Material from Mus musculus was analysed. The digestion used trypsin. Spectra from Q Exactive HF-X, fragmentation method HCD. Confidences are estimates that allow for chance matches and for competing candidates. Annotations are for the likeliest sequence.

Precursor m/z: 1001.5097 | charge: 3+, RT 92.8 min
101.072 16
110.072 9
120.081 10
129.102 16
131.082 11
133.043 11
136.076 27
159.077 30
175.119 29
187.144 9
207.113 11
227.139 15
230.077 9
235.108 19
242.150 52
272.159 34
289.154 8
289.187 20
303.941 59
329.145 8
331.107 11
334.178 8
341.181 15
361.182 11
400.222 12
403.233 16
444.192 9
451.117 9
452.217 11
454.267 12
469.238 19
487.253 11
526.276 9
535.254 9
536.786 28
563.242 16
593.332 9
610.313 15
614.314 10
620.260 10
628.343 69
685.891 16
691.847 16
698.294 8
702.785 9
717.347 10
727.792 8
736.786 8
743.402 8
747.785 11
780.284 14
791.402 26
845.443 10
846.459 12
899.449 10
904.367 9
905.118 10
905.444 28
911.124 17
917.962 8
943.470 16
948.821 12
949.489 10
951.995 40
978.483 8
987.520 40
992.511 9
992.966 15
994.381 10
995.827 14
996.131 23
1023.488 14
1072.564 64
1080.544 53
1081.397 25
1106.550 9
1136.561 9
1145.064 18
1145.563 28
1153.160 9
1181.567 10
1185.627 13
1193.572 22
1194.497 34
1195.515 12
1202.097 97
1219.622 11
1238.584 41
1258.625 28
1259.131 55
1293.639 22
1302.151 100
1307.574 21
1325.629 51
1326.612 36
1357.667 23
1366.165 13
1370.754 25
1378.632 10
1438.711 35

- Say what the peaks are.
  175.119  y1+
403.233  y3+
846.459  y7+
1072.564  y9+
536.786  y9++
1185.627  y10+
593.332  y10++
1370.754  y12+
685.891  y12++
743.402  y13++
951.995  y17++
987.520  y18++
1080.544  y19++
1145.064  y20++
1202.097  y21++
1258.625  y22++
1302.151  y23++
1366.165  y24++
911.124  y24+++
948.821  y25+++
159.077  b2+
272.159  b3+
400.222  b4+
487.253  b5+
628.343  y5-H2O+
943.470  y17-NH3++
1136.561  y20-NH3++
1193.572  y21-NH3++
1293.639  y23-NH3++
1357.667  y24-NH3++
469.238  b5-H2O+
131.082  a2+
995.827  p-NH3+++
242.150  int LQ
101.072  imm. Q
1145.563  y20++ isotope
1259.131  y22++ isotope

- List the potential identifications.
  #1 SALQSINEWASQTTDGKLPEVTKDVER 0.99